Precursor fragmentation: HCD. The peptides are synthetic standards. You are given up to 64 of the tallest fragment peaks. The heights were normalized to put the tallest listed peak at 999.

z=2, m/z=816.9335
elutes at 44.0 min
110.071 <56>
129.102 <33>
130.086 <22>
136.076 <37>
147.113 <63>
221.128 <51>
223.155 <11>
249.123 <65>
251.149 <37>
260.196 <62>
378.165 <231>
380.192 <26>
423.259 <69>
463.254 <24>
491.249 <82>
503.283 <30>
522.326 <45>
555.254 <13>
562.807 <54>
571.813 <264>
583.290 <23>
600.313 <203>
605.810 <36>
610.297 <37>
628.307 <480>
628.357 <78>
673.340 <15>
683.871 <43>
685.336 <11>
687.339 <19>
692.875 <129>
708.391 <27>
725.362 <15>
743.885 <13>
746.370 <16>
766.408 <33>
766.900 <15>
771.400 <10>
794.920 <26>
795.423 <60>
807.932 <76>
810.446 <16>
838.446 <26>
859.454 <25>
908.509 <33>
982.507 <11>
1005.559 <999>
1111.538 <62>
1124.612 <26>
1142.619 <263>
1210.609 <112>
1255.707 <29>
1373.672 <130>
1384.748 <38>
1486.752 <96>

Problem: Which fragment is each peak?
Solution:
mz,ion
110.071,immonium H
129.102,y1-H2O+
130.086,y1-NH3+
136.076,immonium Y
147.113,y1+
221.128,a2+
223.155,internal IH-CO
249.123,b2+
251.149,internal IH
260.196,y2+
378.165,b3+
380.192,internal EIH
423.259,y3+
463.254,a4+
491.249,b4+
503.283,y9++
522.326,y4+
562.807,y10-H2O++
571.813,y10++
600.313,a5+
605.810,b11++
610.297,b5-H2O+
628.307,b5+
628.357,y11++
683.871,y12-H2O++
687.339,b12++
692.875,y12++
708.391,y6+
725.362,b6+
743.885,b13++
766.408,y13++
795.423,y7+
807.932,p-H2O++
810.446,a7+
838.446,b7+
908.509,y8+
1005.559,y9+
1111.538,b10+
1124.612,y10-H2O+
1142.619,y10+
1210.609,b11+
1255.707,y11+
1373.672,b12+
1384.748,y12+
1486.752,b13+

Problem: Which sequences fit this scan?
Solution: TFEIHPISGEVYLK (confident, 99%)

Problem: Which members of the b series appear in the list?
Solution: b2, b3, b4, b5, b6, b7, b10, b11, b12 and b13.

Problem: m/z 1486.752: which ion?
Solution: The ion b13+ gives the peak at m/z 1486.752; it corresponds to the first 13 residues (TFEIHPISGEVYL), charge 1+.

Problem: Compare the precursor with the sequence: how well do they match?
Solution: m/z (calc) = 816.9352; error = -2.1 ppm.

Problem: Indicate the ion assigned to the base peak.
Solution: That peak, m/z 1005.559, is y9+: the last 9 residues (PISGEVYLK), charge 1+.